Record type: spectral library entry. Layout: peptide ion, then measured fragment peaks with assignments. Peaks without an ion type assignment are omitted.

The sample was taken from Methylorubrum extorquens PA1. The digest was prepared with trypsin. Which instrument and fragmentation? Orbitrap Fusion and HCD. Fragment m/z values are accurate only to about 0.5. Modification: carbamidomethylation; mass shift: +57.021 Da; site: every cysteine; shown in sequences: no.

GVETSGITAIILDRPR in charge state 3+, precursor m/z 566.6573
- 129.2 (999) a2+
- 157.1 (293) b2+
- 175.2 (93) y1+
- 286.2 (111) b3+
- 411.2 (78) y3-NH3+
- 428.3 (235) y3+
- 442.0 (202) y7++
- 465.3 (83) b10++
- 527.8 (332) y9++
- 543.3 (74) y4+
- 584.4 (99) y10++
- 613.3 (354) y11++
- 656.3 (107) y5+
- 707.3 (597) y13++
- 762.5 (119) b15++ or y14-H2O++
- 771.8 (851) y14++
Conf.: very high, 99%